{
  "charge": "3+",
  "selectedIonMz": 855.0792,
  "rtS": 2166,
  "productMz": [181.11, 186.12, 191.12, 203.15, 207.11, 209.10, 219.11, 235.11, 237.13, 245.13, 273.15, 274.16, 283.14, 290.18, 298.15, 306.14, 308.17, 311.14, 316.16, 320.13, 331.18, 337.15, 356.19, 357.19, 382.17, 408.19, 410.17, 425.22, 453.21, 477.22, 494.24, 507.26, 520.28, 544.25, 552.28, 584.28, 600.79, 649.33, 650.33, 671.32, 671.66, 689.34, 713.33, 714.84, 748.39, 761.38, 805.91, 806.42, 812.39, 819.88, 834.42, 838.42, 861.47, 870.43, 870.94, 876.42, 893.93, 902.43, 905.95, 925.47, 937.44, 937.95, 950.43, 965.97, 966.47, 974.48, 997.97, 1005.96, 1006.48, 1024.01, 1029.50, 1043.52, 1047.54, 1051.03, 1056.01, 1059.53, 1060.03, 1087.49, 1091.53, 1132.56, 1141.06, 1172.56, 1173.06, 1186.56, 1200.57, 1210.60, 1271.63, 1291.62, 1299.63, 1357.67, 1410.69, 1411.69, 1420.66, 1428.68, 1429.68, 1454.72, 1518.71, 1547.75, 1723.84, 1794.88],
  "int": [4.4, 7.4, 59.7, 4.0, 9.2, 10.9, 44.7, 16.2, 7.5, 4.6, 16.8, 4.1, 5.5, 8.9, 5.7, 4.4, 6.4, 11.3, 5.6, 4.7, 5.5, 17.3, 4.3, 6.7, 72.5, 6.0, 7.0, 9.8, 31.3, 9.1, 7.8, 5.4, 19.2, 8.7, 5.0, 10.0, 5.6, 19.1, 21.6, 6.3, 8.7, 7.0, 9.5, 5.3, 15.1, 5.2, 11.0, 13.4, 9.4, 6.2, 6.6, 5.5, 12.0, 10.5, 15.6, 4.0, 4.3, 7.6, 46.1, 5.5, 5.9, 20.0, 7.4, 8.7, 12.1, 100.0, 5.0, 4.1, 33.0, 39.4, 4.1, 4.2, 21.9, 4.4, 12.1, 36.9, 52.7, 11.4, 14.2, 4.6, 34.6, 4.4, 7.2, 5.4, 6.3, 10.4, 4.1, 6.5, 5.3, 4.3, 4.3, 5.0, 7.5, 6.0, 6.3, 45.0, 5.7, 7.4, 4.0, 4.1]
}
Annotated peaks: y1 = 203.15; y2 = 290.18; y4 = 584.28; y5 = 713.33; y6 = 812.39; y7 = 925.47; y12 = 1518.71; y14++ = 902.43; y15++ = 937.95; y16++ = 1006.48; y17++ = 1056.01; y18++ = 1091.53; y19++ = 1173.06; b2 = 219.11; b3 = 382.17; b4 = 453.21; b5 = 552.28; b6 = 689.34; b14++ = 819.88; b15++ = 876.42; y1-NH3 = 186.12; y2-NH3 = 273.15; y4-CH4SO = 520.28; y5-CH4SO = 649.33; y6-CH4SO = 748.39; y7-CH4SO = 861.47; y9-CH4SO = 1047.54; y10-CH4SO = 1210.60; y11-CH4SO = 1357.67; y12-CH4SO = 1454.72; y14-CH4SO++ = 870.43; y14-NH3++ = 893.93; y15-CH4SO++ = 905.95; y16-CH4SO++ = 974.48; y16-NH3++ = 997.97; y17-CH4SO++ = 1024.01; y18-CH4SO++ = 1059.53; y19-CH4SO++ = 1141.06; b6-H2O = 671.32; b11-H2O = 1271.63; a2 = 191.12; a4 = 425.22; AVH internal = 308.17; AER internal = 357.19; PFY internal = 408.19; HAER internal = 494.24; y14-CH4SO++ M+1 = 870.94; y18-CH4SO++ M+1 = 1060.03
First choice: AFYAVHAERPFYGELVEFM[Oxidation]SR[Dimethyl]
Assignment confidence: fairly confident, 90%
Modified residues: oxidation on M19 and dimethylation on R21
Error: -8.1 ppm
Matched intensity: 72%
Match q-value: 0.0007
Source protein: Nucleoside diphosphate kinase (ndk, A5F9Z6)
Position in protein: 49-69
Species: Flavobacterium johnsoniae
Stretches of unproven order: A1-F2, E8-R9, P10-E14, F18-M19

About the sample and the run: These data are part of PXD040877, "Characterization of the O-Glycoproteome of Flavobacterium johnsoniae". organism=Flavobacterium johnsoniae UW101. Peptides were produced with trypsin as the protease. Spectrometer: Orbitrap Fusion Lumos.